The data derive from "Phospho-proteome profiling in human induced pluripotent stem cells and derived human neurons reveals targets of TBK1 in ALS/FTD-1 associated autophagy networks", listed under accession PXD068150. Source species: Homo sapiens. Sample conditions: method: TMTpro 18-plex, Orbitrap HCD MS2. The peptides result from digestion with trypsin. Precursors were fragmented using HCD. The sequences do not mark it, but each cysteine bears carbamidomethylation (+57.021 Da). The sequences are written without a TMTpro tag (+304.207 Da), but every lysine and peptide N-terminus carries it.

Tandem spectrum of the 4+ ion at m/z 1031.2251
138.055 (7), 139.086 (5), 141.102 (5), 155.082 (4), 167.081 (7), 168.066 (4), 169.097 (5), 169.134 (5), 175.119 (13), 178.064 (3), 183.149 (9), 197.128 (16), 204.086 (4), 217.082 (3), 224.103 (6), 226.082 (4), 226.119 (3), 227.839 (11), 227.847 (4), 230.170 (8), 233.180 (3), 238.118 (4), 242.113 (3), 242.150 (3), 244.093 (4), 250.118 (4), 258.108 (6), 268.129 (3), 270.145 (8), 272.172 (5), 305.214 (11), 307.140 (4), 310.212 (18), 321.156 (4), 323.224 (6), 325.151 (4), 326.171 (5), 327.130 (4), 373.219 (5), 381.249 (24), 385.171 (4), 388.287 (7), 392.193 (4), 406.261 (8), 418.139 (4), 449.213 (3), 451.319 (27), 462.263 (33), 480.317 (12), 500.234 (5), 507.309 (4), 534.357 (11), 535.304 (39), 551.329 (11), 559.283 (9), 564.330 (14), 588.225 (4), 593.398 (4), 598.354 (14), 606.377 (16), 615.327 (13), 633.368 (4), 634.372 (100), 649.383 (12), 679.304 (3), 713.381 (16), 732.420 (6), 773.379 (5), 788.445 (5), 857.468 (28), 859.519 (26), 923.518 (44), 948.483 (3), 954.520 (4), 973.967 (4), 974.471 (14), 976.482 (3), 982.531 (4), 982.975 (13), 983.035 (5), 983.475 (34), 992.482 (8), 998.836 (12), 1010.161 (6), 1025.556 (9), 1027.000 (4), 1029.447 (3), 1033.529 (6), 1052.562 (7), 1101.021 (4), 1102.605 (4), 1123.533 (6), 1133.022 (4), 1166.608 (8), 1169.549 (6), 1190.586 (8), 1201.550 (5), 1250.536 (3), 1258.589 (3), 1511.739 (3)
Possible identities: {"TEVPGS[Phospho]PAGTEGNCQEATGPSTVDTQNEPLDM[Oxidation]K": "90%"}
Modifications: phosphorylation on S6 and oxidation on M32; Formula: C154[13C]14H272N41[15N]4O68PS2; Monoisotopic mass: 4120.8739 Da; Intensity explained: 49%; Neutral mass: 4120.871 Da; Residues the ladder does not order: P4-G5, S6-A8, G9-A17, G19-Q26, P29-L30
Identified fragments: 224.103 is internal-GPS-H2O; 226.119 is internal-PAG; 242.113 is internal-GPS; 305.214 is whole tag; 326.171 is internal-EVP; 406.261 is b1; 418.139 is internal-CQE; 451.319 is y1; 462.263 is y5 2+; 500.234 is internal-PSTVD; 507.309 is a2; 534.357 is y2-CH4SO; 535.304 is b2; 598.354 is y2; 606.377 is a3; 634.372 is b3; 649.383 is y3-CH4SO; 713.381 is y3; 788.445 is b5; 857.468 is b6-H3PO4; 859.519 is y5-CH4SO; 923.518 is y5; 954.520 is b7-H3PO4; 976.482 is y15 2+; 1025.556 is b8-H3PO4; 1027.000 is y16 2+; 1052.562 is y6; 1102.605 is y7-CH4SO; 1123.533 is b8; 1166.608 is y7